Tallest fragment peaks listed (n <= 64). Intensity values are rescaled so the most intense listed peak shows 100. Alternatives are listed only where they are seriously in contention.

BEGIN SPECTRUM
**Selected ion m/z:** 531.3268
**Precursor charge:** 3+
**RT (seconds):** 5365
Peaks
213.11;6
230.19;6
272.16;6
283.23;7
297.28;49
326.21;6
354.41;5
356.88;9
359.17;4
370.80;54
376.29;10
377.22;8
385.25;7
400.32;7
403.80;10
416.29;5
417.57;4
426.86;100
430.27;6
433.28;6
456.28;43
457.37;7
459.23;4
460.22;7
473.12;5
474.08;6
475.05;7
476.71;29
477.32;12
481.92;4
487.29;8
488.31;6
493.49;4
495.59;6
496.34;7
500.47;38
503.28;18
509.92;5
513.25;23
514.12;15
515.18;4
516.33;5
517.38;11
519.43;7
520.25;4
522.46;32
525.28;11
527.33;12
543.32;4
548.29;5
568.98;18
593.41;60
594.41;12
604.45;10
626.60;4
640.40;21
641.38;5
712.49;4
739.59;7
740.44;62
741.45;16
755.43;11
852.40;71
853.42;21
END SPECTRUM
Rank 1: [TMT6plex]-LLHFPDLAALPR
Chance of being right: 0.99
Monoisotopic mass: 1590.9449 Da; Precursor mass error: +8.6 ppm; Intensity explained: 67%; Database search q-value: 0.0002; From protein: Transforming growth factor beta activator LRRC32 (LRRC32, Q14392); Location: 255-266; Species: Homo sapiens; Precursor neutral mass: 1590.959 Da; Order taken from the database: L1-H3, P11-R12
Fragment matches:
y2	272.16
b3++	297.28
b4++	370.80
y3	385.25
y8++	426.86
y4 or b2	456.28
b6++	476.71
y9++	500.47
precursor-H2O+++	525.28
y5	527.33
y10++ or b8++	568.98
b3	593.41
b3 isotope	594.41
b9++	604.45
y6	640.40
y6 isotope	641.38
b4	740.44
b4 isotope	741.45
y7	755.43
y8	852.40
y8 isotope	853.42

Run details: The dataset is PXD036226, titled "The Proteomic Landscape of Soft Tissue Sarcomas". organism=Homo sapiens. Recorded for this sample: material: formalin-fixed paraffin-embedded tumour tissue; clinical group: soft tissue sarcoma; mixed: 10 sarcoma patient samples plus pooled reference; fraction: high-pH fraction 05. The sample was digested using trypsin. The fragmentation method was CID, and the measurements were made on Orbitrap Fusion Lumos. The fragment scans are low resolution (about ±0.5 m/z).